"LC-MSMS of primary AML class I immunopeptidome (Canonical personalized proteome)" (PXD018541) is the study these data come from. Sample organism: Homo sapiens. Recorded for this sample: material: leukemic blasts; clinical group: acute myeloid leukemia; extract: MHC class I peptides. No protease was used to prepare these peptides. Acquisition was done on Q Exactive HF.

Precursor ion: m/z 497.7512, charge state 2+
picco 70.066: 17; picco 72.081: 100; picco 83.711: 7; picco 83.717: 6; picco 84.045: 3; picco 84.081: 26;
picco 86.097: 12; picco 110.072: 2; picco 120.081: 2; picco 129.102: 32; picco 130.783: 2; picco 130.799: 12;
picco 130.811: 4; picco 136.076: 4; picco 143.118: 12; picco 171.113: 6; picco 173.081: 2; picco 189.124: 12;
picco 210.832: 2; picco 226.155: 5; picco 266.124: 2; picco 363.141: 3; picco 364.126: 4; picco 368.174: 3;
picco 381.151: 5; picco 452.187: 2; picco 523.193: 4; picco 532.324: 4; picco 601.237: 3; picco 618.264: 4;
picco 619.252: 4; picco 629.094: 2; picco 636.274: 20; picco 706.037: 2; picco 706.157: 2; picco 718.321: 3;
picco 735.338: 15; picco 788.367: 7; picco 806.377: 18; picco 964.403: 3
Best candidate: QHDPSAVAVA
Estimated confidence: 0.99
Not ruled out: none
Elemental formula: C42H67N13O15
Precursor error: -0.1 ppm
Bond coverage: 5 of 9
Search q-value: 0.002
Source protein: Nuclear pore complex protein Nup160 (NUP160, Q12769)
Protein positions: 1198-1207
Precursor neutral mass: 993.488 Da
Order not fixed by the main ion series: Q1-H2, P4-A6, V9-A10
Fragment assignments: {"Imm-P": 70.066, "Imm-V": 72.081, "Imm-Q-NH3": 84.045, "Imm-H": 110.072, "y2-H2O": 171.113, "y2": 189.124, "b2": 266.124, "b3-H2O": 363.141, "b3-NH3": 364.126, "b7 2+": 368.174, "b3": 381.151, "b6-H2O": 618.264, "b6-NH3": 619.252, "b6": 636.274, "b7-NH3": 718.321, "b7": 735.338, "b8-H2O": 788.367, "b8": 806.377}